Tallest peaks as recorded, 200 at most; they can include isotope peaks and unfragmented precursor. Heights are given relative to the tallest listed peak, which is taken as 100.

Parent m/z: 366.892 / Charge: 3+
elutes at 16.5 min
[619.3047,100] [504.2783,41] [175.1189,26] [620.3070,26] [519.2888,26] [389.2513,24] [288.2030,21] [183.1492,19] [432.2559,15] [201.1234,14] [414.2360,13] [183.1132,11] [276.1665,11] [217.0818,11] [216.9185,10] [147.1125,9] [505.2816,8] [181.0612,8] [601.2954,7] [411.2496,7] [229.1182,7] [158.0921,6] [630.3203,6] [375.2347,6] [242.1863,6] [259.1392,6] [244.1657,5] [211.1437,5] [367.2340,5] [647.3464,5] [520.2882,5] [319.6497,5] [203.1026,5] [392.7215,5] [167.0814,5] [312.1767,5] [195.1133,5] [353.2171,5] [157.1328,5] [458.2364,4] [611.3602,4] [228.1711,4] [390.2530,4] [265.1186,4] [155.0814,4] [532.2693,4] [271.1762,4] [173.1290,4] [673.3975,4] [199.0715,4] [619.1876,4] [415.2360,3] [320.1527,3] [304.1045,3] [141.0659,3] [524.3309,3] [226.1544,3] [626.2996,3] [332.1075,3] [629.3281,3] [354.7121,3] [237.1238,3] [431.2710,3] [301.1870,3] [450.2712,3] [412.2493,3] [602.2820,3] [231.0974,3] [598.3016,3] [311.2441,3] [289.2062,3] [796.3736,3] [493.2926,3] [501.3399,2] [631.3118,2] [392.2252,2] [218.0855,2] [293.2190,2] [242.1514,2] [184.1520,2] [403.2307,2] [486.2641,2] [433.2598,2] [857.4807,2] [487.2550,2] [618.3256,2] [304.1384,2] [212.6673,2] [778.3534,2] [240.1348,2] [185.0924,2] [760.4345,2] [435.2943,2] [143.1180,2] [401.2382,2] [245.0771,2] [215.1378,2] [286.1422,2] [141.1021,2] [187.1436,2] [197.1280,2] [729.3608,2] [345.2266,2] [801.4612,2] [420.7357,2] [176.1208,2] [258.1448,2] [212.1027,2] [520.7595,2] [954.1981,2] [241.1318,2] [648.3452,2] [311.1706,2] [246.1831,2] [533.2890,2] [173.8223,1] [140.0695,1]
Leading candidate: LKPIQSGVTR (confidence 99%)
Modifications: none | Chemical formula: C48H87N15O14 | Matched intensity: 20% | Cleavages seen: 9 of 9 | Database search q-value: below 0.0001 | Source protein: Zinc finger protein 638 (ZNF638, A0AAA9TB71) | Residues: 1590-1599 | Taxon: Bos taurus | Measured neutral mass: 1097.654 Da | Stretches of unproven order: none
Peaks accounted for: 158.0921 -> y1-NH3+, 175.1189 -> y1+, 176.1208 -> y1+ 13C, 240.1348 -> int(GVT-H2O), 242.1863 -> b2+, 258.1448 -> int(GVT), 259.1392 -> y2-NH3+, 276.1665 -> y2+, 311.2441 -> a3+, 375.2347 -> y3+, 420.7357 -> y8-NH3++, 432.2559 -> y4+, 433.2598 -> y4+ 13C, 435.2943 -> b4-NH3+, 493.2926 -> y9++, 519.2888 -> y5+, 520.2882 -> y5+ 13C, 630.3203 -> y6-NH3+, 647.3464 -> y6+, 648.3452 -> y6+ 13C, 760.4345 -> y7+, 857.4807 -> y8+

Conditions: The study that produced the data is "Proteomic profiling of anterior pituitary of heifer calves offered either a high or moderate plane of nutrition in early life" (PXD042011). Biological source: Bos taurus. The sample: material: anterior pituitary; time: 21 weeks of age. Proteolytic enzyme: trypsin. Fragmentation: HCD; instrument: Q Exactive HF.